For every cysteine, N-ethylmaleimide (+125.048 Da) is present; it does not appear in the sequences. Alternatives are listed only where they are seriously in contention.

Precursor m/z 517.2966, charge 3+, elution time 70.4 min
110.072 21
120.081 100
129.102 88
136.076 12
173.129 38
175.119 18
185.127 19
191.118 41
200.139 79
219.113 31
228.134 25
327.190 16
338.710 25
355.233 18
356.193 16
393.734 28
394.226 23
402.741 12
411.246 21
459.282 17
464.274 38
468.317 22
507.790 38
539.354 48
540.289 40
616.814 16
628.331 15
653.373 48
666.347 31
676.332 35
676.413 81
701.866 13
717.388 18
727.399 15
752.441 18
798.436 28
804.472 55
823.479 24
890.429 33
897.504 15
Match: AKVEEAVAVLQ[Deamidated]VHR [almost certain]
Mods: deamidation on Q11; Formula: C68H116N20O21; Mass error: +3.6 ppm; Backbone bonds with an ion: 8 of 13; Protein match: Polyadenylate-binding protein (pAbp, P21187); Location: 615-628; Measured neutral mass: 1548.868 Da; Order not shown by the fragments: A1-K2, V3-A6, V12-H13
Ion assignments:
110.072: imm(H)
175.119: y1
200.139: b2
327.190: y5++
411.246: y3
540.289: y4
628.331: b6
653.373: y5
727.399: b7
752.441: y6
798.436: b8
823.479: y7
897.504: b9

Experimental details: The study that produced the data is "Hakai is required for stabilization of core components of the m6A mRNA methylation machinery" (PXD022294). The sample derives from Drosophila melanogaster. The protease here was trypsin. Setup: Q Exactive Plus, HCD.